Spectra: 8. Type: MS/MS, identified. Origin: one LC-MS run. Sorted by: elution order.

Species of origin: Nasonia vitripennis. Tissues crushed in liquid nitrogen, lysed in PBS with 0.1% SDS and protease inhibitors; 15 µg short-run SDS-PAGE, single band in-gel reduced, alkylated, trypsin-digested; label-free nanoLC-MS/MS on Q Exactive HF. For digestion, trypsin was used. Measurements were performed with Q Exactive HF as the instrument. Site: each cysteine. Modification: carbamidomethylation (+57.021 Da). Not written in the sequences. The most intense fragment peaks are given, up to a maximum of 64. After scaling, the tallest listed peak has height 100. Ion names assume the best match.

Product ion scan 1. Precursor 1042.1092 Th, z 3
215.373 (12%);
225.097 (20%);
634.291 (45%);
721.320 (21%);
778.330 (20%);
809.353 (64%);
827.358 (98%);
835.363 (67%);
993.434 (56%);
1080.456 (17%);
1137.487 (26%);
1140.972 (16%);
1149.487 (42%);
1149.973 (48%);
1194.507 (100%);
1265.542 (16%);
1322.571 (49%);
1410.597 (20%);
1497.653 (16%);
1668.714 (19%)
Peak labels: y(8) = 634.291, y(9) +S = 721.320, y(10) +G = 778.330, y(11) +G = 835.363, y(13) +GT = 993.434, y(14) +S = 1080.456, y(15) +G = 1137.487, y(16) +G = 1194.507, y(17) +A = 1265.542, y(18) +G = 1322.571, y(30)^2 = 1149.487, b(2) +SH = 225.097, b(9) = 827.358, y(30)-17^2 = 1140.972, b(9)-18 = 809.353
Peptide call: SHVGNSSSAPSGSSNTGGGSSGAGGSGTGGSGGGGSGSR
ID confidence: fairly confident
Next best: none
Formula: C115H186N46O57
Monoisotopic mass: 3123.3070 Da
Bonds covered: 12 of 38

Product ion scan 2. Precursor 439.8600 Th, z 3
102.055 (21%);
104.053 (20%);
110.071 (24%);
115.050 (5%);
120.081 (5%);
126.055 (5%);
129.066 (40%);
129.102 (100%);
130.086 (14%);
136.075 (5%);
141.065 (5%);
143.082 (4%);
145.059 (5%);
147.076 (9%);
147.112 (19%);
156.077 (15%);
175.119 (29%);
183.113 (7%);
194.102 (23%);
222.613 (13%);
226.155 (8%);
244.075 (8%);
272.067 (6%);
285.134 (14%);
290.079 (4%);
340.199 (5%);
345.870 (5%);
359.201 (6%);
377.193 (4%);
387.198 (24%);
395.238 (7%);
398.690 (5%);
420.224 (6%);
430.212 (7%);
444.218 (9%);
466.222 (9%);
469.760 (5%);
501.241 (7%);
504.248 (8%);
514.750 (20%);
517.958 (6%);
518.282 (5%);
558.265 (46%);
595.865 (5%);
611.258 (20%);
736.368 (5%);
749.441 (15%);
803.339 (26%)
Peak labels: y(1) +R = 175.119, y(3) +PD = 387.198, y(3)^2 = 194.102, y(4) +G = 444.218, y(4)^2 = 222.613, y(5) +G = 501.241, y(6) +G = 558.265, y(9) +GGM = 803.339, y(10)^2 +K = 466.222, y(11)^2 +P = 514.750, b(2) +EC = 290.079, b(2)-18 = 272.067, b(6)-18 = 611.258, a(1) = 102.055, int. GG = 115.050, int. PK = 226.155, int. PKGG = 340.199, imm. M = 104.053
Peptide call: ECPKGGMGGGPDR
ID confidence: confident
Next best: none
Formula: C51H84N18O19S2
Monoisotopic mass: 1316.5602 Da
Bonds covered: 8 of 12

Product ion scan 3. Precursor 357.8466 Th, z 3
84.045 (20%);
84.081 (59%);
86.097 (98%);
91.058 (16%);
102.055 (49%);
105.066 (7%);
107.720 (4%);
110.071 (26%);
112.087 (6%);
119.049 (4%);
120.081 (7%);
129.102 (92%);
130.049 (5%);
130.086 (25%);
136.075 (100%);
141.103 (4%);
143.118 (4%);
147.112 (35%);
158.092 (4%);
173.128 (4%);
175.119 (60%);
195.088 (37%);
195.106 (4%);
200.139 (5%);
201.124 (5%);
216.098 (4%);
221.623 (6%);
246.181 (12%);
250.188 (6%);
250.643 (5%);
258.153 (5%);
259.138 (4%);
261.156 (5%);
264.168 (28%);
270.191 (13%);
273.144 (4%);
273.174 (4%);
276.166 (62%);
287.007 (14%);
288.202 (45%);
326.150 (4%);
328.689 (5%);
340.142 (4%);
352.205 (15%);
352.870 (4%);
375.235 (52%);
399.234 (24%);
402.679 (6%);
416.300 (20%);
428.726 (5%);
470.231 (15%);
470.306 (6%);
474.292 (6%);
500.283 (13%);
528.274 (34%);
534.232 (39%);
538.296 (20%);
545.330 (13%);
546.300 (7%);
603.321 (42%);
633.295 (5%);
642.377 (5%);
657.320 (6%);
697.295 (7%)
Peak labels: y(1) +R = 175.119, y(2) +T = 276.166, y(3) +V = 375.235, y(4) +Y = 538.296, b(4) = 534.232, b(5) +Y = 697.295, y(1)-17 = 158.092, y(2)-18 = 258.153, y(2)-17 = 259.138, b(4)-64 = 470.231, b(5)-64 = 633.295, b(5)-18^2 = 340.142, imm. E-18 = 84.045, imm. E = 102.055, imm. R-17 = 112.087, imm. Y = 136.075
Peptide call: M[Oxidation]RTEYVTR
ID confidence: confident
Next best: none
Formula: C44H74N14O15S
Monoisotopic mass: 1070.5179 Da
Bonds covered: 4 of 7
Protein's organism: Nasonia vitripennis

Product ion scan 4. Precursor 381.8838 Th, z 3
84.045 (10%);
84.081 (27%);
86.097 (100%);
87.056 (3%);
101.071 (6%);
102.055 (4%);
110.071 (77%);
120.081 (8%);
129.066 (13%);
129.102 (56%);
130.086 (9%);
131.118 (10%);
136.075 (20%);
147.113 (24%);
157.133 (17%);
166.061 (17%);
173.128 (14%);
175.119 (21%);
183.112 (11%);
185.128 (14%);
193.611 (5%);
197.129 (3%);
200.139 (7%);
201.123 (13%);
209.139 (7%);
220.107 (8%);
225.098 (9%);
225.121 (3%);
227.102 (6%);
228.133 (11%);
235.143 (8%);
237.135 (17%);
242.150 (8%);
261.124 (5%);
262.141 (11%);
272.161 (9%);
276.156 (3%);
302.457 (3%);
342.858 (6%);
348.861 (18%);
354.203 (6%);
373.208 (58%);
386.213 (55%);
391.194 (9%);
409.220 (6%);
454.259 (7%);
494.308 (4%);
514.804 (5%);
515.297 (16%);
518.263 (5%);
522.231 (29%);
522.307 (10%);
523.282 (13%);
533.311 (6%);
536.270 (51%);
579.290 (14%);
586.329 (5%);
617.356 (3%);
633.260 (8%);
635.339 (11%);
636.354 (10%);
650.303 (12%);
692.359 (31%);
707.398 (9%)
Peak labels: y(1) +R = 175.119, y(3) +PN = 386.213, y(3)^2 = 193.611, y(4) +H = 523.282, y(4)^2 = 262.141, y(5) +L = 636.354, y(6) +A = 707.398, y(6)^2 = 354.203, y(8)^2 +SL = 454.259, y(9)^3 +H = 348.861, b(2) +VH = 237.135, a(2) = 209.139, int. SLA = 272.161, int. HSLA = 409.220, imm. L/I = 86.097, imm. N = 87.056, imm. H = 110.071
Peptide call: VHSLALHPNR
ID confidence: confident
Next best: none
Formula: C50H82N18O13
Monoisotopic mass: 1142.6309 Da
Bonds covered: 7 of 9
Protein's organism: Nasonia vitripennis

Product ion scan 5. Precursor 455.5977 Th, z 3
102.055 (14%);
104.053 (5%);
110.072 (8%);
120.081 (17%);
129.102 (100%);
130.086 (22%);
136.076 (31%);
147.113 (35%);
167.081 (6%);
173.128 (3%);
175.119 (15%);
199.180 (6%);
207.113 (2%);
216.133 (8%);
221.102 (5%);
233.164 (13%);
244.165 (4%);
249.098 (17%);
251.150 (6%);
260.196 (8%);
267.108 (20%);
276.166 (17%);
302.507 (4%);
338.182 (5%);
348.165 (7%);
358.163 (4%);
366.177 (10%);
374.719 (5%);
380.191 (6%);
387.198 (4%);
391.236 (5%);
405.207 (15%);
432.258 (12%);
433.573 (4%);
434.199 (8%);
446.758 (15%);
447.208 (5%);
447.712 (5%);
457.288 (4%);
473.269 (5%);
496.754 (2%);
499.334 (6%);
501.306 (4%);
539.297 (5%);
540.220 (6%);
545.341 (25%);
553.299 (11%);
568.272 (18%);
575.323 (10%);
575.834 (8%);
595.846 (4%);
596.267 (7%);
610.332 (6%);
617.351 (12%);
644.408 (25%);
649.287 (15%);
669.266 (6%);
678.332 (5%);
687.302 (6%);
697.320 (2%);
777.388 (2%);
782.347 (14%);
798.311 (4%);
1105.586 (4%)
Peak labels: y(1) +K = 147.113, y(2) +L = 260.196, y(5) +EDL = 617.351, b(7)^2 = 374.719, b(9)^2 +ED = 496.754, b(10) +L = 1105.586, b(10)^2 = 553.299, y(1)-18 = 129.102, y(1)-17 = 130.086, b(2)-18 = 167.081, imm. E = 102.055, imm. H = 110.072
Peptide call: SPHVLTIEDLLK
ID confidence: fairly confident
Next best: none
Formula: C62H105N15O19
Monoisotopic mass: 1363.7711 Da
Bonds covered: 4 of 11

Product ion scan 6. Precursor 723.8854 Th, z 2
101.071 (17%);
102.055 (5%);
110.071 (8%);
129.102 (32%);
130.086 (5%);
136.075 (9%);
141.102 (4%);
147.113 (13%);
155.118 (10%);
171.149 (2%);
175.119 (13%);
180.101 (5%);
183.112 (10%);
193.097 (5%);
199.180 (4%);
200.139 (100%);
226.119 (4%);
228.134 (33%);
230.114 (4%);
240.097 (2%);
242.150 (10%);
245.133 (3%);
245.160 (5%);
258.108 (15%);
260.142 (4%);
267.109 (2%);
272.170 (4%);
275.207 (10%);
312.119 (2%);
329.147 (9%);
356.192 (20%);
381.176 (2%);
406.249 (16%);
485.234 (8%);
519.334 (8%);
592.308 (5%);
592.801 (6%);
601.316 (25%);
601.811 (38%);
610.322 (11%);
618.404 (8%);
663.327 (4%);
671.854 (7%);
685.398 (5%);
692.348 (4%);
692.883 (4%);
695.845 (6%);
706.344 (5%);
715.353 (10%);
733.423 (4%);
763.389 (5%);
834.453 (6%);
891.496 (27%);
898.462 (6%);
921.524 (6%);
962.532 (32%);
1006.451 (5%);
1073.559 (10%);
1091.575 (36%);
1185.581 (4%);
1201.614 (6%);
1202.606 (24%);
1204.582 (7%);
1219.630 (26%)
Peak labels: y(1) +K = 147.113, y(2) +K = 275.207, y(3) +M = 406.249, y(4) +I = 519.334, y(5) +V = 618.404, y(6) +D = 733.423, y(8) +GT = 891.496, y(9) +A = 962.532, y(10) +E = 1091.575, y(11) +Q = 1219.630, y(11)^2 = 610.322, b(2) +NI = 228.134, b(3) +Q = 356.192, b(4) +E = 485.234, y(1)-18 = 129.102, y(1)-17 = 130.086, y(10)-18 = 1073.559, y(11)-18 = 1201.614, y(11)-17 = 1202.606, y(11)-18^2 = 601.316, y(11)-17^2 = 601.811, a(2) = 200.139, int. AGT = 230.114, int. QE-18 = 240.097, int. IQ = 242.150, int. IM = 245.133, int. QE = 258.108, int. MK = 260.142, int. QEA = 329.147, imm. Q = 101.071, imm. E = 102.055
Peptide call: NIQEAGTDVIMKK
ID confidence: confident
Next best: none
Formula: C61H107N17O21S
Monoisotopic mass: 1445.7548 Da
Bonds covered: 10 of 12
Protein's organism: Nasonia vitripennis

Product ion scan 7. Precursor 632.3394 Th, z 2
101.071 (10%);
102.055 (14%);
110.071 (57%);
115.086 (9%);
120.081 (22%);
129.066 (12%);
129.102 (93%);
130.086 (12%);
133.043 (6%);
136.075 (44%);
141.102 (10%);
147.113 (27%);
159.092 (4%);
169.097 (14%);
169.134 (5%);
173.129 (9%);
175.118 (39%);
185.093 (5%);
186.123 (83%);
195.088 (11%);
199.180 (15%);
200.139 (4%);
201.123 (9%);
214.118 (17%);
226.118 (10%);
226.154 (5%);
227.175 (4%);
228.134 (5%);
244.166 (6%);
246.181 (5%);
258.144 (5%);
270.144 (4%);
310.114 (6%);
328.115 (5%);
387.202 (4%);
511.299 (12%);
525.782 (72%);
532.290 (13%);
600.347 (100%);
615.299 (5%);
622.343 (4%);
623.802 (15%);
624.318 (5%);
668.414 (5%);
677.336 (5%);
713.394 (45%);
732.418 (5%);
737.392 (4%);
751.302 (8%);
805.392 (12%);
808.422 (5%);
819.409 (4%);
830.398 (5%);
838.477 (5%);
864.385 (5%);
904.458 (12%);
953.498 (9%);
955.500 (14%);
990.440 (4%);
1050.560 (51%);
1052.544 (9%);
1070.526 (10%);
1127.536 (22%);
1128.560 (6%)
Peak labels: y(1) +K = 147.113, y(2) +V = 246.181, y(4) +HQ = 511.299, y(7) +DVL = 838.477, y(8) +D = 953.498, y(9) +P = 1050.560, y(9)^2 = 525.782, b(2) +NV = 214.118, y(1)-18 = 129.102, y(1)-17 = 130.086, a(2) = 186.123, int. PDD = 328.115, imm. Q = 101.071, imm. H = 110.071
Peptide call: NVPDDVLHQVK
ID confidence: confident
Next best: none
Formula: C55H90N16O18
Monoisotopic mass: 1262.6619 Da
Bonds covered: 6 of 10
Protein's organism: Nasonia vitripennis
Probable second peptide in the scan: HGDFATSFVQR (2+, m/z 632.81): y(1) = 175.118, b(2) = 195.088, b(3) = 310.114, y(6) = 737.392, y(8) = 955.500, y(9) = 1070.526

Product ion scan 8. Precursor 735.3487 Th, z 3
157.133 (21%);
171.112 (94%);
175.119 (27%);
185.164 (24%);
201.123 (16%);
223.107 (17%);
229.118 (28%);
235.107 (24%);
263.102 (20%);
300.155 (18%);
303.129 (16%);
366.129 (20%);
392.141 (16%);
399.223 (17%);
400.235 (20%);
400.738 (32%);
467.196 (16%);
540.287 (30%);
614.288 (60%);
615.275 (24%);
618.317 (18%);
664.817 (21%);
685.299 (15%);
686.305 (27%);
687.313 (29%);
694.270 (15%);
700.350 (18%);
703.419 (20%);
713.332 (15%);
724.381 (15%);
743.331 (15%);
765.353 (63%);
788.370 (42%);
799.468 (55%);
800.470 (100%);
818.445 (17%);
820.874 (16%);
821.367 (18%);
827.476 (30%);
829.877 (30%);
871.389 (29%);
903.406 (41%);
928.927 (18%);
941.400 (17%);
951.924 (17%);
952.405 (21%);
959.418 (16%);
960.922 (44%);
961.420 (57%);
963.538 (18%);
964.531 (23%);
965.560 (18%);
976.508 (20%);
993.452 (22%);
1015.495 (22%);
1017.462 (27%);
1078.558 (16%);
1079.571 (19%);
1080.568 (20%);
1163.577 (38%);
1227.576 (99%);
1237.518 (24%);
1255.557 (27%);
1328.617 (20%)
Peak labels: y(4) = 540.287, y(6) +TM[Oxidation] = 788.370, y(8) +NI = 1015.495, y(10) +PD = 1227.576, y(10)^2 = 614.288, y(11) +T = 1328.617, y(11)^2 = 664.817, y(13)^2 +SN = 765.353, y(14)^2 +E = 829.877, y(15)^2 +F = 903.406, y(16)^2 +D = 960.922, y(17)^2 +I = 1017.462, b(2) +VA = 171.112, b(4) +ID = 399.223, y(10)-64 = 1163.577, y(14)-18^2 = 820.874, y(14)-17^2 = 821.367, y(16)-64^2 = 928.927, y(16)-18^2 = 951.924, y(16)-17^2 = 952.405, int. ID-28 = 201.123, int. ID = 229.118, int. DF-28 = 235.107, int. DF = 263.102, int. AID = 300.155, int. SNT = 303.129, int. DFE = 392.141, y(16)^2 isotope = 961.420
Peptide call: VAIDFESNTPDNITM[Oxidation]HQQK
ID confidence: confident
Next best: none
Formula: C93H146N26O34S
Monoisotopic mass: 2203.0215 Da
Bonds covered: 10 of 18
Protein's organism: Nasonia vitripennis